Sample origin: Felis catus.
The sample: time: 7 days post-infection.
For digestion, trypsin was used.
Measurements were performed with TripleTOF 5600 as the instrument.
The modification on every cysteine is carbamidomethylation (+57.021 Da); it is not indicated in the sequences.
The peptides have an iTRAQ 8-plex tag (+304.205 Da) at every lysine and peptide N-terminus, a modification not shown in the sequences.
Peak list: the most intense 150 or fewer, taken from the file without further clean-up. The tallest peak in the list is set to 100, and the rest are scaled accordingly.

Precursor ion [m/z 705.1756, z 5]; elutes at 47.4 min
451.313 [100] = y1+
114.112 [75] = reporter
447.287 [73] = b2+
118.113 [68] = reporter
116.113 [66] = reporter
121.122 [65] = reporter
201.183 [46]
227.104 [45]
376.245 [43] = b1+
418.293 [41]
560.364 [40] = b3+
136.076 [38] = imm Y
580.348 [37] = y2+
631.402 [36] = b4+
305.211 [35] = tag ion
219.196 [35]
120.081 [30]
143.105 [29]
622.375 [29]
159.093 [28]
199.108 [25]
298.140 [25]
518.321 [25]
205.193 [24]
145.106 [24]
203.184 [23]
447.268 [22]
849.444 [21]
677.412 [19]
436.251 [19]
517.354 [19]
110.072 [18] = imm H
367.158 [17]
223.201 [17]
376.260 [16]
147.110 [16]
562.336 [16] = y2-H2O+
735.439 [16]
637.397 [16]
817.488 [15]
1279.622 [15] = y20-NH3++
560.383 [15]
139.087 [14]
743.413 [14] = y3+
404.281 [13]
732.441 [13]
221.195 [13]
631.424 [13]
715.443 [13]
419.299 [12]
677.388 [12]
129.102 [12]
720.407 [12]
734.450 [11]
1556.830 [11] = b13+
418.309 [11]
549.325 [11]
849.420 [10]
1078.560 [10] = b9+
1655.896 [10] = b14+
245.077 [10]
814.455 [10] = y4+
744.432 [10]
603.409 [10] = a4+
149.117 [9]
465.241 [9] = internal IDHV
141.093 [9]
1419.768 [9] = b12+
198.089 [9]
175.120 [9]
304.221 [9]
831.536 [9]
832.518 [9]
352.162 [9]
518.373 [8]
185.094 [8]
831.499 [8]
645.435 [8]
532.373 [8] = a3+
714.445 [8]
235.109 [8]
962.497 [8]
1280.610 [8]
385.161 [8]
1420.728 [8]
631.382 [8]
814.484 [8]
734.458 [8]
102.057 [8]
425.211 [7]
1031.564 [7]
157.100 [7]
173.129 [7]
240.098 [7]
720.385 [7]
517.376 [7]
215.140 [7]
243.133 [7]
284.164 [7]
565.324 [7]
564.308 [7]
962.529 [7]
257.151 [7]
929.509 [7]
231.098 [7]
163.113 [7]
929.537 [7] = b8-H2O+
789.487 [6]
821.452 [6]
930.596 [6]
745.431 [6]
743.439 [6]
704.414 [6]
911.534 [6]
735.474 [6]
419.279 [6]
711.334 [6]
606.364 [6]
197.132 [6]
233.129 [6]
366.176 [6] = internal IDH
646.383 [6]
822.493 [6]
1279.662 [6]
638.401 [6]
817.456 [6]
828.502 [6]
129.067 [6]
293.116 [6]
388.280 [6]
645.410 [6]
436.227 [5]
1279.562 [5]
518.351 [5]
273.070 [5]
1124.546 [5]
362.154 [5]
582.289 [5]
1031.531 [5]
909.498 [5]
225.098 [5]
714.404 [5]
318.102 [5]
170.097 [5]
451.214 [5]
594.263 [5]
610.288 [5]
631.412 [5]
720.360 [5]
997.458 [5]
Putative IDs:
- AALAGGTTMIIDHVVPEPEASLTEAYEK, 0.90
PTMs: only the fixed ones
Calculated mass: 3520.8585 Da
Mass error: -4.8 ppm
Explained intensity: 38%
Bonds covered: 12 of 27
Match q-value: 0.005
Residues the ladder does not order: G5-M9, I10-D12, V15-E24